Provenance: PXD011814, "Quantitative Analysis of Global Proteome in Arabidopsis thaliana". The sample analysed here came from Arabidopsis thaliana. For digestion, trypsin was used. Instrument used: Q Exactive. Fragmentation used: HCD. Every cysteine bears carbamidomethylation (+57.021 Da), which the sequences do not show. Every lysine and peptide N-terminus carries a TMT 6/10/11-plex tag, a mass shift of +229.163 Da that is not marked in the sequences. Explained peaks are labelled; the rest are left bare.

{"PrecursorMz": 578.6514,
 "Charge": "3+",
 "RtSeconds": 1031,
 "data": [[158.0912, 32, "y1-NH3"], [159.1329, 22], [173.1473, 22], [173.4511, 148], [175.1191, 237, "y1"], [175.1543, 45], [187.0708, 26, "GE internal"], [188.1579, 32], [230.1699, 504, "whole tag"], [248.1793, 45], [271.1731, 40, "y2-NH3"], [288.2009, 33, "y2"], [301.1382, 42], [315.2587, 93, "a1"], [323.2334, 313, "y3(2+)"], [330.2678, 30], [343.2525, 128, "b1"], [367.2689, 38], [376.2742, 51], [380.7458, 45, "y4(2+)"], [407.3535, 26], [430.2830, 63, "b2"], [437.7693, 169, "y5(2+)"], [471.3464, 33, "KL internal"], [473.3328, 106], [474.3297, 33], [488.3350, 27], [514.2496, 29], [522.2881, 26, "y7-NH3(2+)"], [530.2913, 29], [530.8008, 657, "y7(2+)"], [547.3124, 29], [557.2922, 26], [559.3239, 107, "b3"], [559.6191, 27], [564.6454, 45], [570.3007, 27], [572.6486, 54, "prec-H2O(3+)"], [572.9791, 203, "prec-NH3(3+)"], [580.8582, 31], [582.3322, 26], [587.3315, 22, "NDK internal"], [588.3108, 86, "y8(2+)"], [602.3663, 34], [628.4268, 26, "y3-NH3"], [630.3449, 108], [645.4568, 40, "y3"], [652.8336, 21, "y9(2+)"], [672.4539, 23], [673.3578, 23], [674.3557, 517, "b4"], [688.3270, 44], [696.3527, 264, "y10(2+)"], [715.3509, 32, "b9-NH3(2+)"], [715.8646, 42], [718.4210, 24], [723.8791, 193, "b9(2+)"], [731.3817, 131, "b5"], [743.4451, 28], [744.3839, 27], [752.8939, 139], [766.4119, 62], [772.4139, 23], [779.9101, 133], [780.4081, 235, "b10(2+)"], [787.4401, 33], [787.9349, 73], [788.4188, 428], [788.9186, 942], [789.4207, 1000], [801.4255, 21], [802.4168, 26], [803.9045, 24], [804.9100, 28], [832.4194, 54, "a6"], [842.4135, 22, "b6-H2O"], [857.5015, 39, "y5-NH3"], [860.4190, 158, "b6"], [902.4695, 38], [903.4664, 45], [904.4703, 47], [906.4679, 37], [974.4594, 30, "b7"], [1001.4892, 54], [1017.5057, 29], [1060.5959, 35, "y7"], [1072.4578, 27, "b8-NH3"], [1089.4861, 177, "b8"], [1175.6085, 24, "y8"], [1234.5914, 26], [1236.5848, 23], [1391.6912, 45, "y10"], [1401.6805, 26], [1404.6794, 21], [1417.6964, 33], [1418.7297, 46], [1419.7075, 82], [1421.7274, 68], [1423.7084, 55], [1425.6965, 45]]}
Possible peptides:
  LSEDGENDKLR (confidence 99%)
Theoretical neutral mass: 1732.9361 Da; Precursor mass error: -2.2 ppm; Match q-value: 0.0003; Neutral mass: 1732.932 Da; Residues the ladder does not order: none